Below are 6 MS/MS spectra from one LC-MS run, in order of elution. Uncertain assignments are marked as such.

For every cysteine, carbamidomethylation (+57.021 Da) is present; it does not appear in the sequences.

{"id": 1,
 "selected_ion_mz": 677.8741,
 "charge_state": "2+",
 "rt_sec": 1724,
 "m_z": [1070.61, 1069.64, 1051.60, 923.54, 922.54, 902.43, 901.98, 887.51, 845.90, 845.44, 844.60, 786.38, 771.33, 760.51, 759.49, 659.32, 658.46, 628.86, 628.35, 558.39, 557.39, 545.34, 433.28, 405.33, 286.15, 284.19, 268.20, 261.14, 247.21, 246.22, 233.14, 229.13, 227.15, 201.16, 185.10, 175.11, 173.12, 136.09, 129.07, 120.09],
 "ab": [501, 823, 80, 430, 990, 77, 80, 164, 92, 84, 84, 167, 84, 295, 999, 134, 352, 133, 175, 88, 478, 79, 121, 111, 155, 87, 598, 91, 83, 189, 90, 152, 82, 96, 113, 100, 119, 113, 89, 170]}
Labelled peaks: 175.11 y(1) +R, 557.39 y(5), 658.46 y(6) +T, 759.49 y(7) +T, 922.54 y(8) +Y, 1069.64 y(9) +F, 173.12 b(2) +AT, 286.15 b(3) +I, 433.28 b(4) +F, 1051.60 y(9)-H2O, 268.20 b(3)-H2O, 405.33 a(4), 120.09 immonium F, 136.09 immonium Y, 558.39 y(5) M+1, 659.32 y(6) M+1, 760.51 y(7) M+1, 923.54 y(8) M+1, 1070.61 y(9) M+1
Possible identities:
1. ATIFYTTPTALR (0.98)
Chemical formula: C63H99N15O18; Bonds covered: 7 of 11; Protein: Acetate--CoA ligase (Nmar_0701, A9A4A8); Species: Nitrosopumilus maritimus

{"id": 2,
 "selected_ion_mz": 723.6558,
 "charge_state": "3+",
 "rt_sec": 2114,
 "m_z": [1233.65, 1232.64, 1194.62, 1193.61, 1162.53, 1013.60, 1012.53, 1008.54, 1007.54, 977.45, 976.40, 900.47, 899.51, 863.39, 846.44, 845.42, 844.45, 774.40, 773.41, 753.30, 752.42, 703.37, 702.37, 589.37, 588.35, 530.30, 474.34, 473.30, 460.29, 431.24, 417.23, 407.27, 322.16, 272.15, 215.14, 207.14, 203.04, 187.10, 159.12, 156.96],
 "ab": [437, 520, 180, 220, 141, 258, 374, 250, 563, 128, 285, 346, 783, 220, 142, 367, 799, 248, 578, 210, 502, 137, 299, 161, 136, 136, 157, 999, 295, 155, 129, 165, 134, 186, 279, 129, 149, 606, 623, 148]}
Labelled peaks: 473.30 y(4), 588.35 y(5) +D, 702.37 y(6) +N, 773.41 y(7) +A, 844.45 y(8) +A, 1007.54 y(9) +Y, 1193.61 y(10) +W, 203.04 b(2) +SD, 417.23 b(4) +VD, 863.39 b(8), 976.40 b(9) +I, 1162.53 b(10) +W, 159.12 immonium W, 474.34 y(4) M+1, 703.37 y(6) M+1, 774.40 y(7) M+1, 845.42 y(8) M+1, 977.45 b(9) M+1, 1008.54 y(9) M+1, 1194.62 y(10) M+1
Possible identities:
1. SDVDEADMIWYAANDPQTK (0.99)
Chemical formula: C93H137N23O35S; Bonds covered: 10 of 18; Protein: 3-hydroxypropionate--CoA ligase [ADP-forming] (Nmar_1309, A9A2G6); Species: Nitrosopumilus maritimus

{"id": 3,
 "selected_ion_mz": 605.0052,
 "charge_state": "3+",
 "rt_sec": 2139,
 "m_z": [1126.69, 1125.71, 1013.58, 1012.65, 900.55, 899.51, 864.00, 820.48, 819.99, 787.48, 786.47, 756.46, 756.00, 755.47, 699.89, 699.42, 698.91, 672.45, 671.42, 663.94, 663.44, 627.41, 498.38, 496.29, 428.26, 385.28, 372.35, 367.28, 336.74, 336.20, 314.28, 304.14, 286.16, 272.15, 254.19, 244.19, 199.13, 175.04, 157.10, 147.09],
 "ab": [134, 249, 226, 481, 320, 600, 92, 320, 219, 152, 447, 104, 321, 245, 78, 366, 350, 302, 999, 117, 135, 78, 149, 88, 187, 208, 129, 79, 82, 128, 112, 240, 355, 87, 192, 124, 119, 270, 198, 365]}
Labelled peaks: 244.19 y(2) +PK, 372.35 y(3) +K, 671.42 y(6) +PSD, 336.20 y(6) 2+, 786.47 y(7) +D, 899.51 y(8) +I, 1012.65 y(9) +I, 1125.71 y(10) +L, 663.44 y(12) 2+ +SL, 698.91 y(13) 2+ +A, 755.47 y(14) 2+ +I, 819.99 y(15) 2+ +E, 175.04 b(2) +SS, 304.14 b(3) +E, 157.10 b(2)-H2O, 286.16 b(3)-H2O, 147.09 y(1) or a(2), 672.45 y(6) M+1, 787.48 y(7) M+1, 900.55 y(8) M+1, 1013.58 y(9) M+1, 1126.69 y(10) M+1
Possible identities:
1. SSEIASLLIIDPSDKPK (0.99)
Chemical formula: C80H137N19O28; Bonds covered: 11 of 16; Protein: Biofilm-associated protein (Nmar_1399, A9A3N3); Species: Nitrosopumilus maritimus

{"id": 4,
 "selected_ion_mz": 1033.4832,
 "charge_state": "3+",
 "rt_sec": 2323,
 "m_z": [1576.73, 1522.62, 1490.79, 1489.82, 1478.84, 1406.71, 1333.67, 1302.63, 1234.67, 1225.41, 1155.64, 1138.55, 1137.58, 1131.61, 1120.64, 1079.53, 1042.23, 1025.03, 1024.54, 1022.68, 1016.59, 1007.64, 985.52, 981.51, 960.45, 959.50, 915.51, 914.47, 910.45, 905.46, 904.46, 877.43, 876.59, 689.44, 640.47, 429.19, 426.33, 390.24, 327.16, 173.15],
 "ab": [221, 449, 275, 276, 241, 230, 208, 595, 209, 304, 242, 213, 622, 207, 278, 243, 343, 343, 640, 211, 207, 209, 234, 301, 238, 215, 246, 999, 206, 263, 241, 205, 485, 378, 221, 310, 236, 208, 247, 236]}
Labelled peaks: 689.44 y(7), 914.47 y(9) +PQ, 985.52 y(10) +A, 1302.63 y(13) +DSD, 1522.62 y(15) +GY, 981.51 y(19) 2+, 1406.71 y(27) 2+, 1024.54 b(10), 1137.58 b(11) +L, 1234.67 b(12) +P, 1576.73 b(15) +TQI, 327.16 b(4)-NH3, 1120.64 b(11)-NH3, 915.51 y(9) M+1, 1138.55 b(11) M+1
Possible identities:
1. GQTGLSM(ox)AFDLPTQIGYDSDAPQAEGEVGK (0.90)
Chemical formula: C132H204N34O50S; Bonds covered: 9 of 29; Protein: Methylmalonyl-CoA mutase, large subunit (Nmar_0954, A9A2D9); Species: Nitrosopumilus maritimus

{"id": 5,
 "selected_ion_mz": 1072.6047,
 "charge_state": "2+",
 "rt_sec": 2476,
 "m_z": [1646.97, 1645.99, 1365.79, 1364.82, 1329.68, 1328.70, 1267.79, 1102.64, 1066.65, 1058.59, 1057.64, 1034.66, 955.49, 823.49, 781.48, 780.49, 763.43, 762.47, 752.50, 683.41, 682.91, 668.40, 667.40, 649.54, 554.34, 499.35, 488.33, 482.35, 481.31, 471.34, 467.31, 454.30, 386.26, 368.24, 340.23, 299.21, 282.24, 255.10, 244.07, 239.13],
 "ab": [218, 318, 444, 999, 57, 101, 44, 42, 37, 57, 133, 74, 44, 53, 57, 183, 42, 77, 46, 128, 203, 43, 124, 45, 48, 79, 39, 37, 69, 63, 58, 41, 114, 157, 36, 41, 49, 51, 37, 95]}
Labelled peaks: 1057.64 y(10), 1267.79 y(12) +PI, 1364.82 y(13) +P, 682.91 y(13) 2+, 1645.99 y(16) +PAI, 823.49 y(16) 2+, 386.26 b(4), 499.35 b(5) +I, 667.40 b(7) +PA, 780.49 b(8) +I, 255.10 b(3)-H2O, 368.24 b(4)-H2O, 481.31 b(5)-H2O, 649.54 b(7)-H2O, 762.47 b(8)-H2O, 471.34 a(5), 752.50 a(8), 668.40 b(7) M+1, 781.48 b(8) M+1, 1058.59 y(10) M+1, 1365.79 y(13) M+1, 1646.97 y(16) M+1
Possible identities:
1. GQSIIPAIPPIPGTEITQPSK (0.90)
Chemical formula: C97H162N24O30; Bonds covered: 6 of 20; Protein: Helicase HerA central domain-containing protein (Nmar_1243, A9A1G0); Species: Nitrosopumilus maritimus

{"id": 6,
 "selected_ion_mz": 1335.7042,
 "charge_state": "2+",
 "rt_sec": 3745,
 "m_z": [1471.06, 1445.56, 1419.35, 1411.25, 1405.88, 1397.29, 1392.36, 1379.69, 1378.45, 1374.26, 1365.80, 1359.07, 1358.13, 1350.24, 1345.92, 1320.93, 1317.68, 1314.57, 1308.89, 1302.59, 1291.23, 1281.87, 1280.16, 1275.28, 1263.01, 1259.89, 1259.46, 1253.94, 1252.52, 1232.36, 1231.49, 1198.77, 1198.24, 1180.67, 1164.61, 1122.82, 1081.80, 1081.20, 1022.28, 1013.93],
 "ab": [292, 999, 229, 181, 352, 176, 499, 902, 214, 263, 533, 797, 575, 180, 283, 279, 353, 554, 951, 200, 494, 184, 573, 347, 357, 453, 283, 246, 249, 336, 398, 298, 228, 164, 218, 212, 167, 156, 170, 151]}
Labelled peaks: none made
Possible identities:
1. TLAESIMTESPELIETIIANPEIR (0.50)

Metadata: Sample source (organism): Nitrosopumilus maritimus SCM1. Sample details: strain: SCM1; material: whole cells; medium: trace metal clean medium with 1 mM ammonia. The proteins had been digested by trypsin. Spectra were acquired on Orbitrap Fusion. MS2 resolution: low (0.5 m/z tolerance).